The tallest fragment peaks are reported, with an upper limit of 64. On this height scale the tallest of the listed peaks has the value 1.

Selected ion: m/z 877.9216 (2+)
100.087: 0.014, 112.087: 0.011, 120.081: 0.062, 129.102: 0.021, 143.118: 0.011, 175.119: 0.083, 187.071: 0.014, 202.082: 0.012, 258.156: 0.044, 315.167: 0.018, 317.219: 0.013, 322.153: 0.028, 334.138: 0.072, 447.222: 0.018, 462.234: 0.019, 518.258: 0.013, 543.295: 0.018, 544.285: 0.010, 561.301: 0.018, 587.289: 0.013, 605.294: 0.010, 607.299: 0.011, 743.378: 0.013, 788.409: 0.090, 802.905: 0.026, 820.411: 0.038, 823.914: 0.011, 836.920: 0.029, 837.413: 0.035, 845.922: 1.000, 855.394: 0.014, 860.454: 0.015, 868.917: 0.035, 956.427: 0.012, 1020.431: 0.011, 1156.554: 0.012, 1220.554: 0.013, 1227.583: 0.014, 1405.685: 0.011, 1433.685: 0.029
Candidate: DAFLASLTEAEREM(ox)R [very high, 99%]
Mods: oxidation on M14
Calculated monoisotopic mass: 1753.8305 Da
Precursor error: -1.1 ppm
Matched intensity: 84%
Bond coverage: 9 of 14
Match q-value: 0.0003
Peak annotations:
- 112.087: Imm-R-17
- 120.081: Imm-F
- 175.119: y1
- 187.071: b2
- 258.156: y2-64
- 322.153: y2
- 334.138: b3
- 447.222: b4
- 518.258: b5
- 543.295: y4-64
- 605.294: b6
- 607.299: y4
- 743.378: y6-64
- 788.409: y14-64^2+
- 820.411: y14^2+
- 845.922: prec-64^2+
- 868.917: prec-18^2+
- 1020.431: y8-17
- 1220.554: y10-17
- 1405.685: a13
- 1433.685: b13

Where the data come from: The digest was prepared with trypsin. Instrument of acquisition: Q Exactive HF.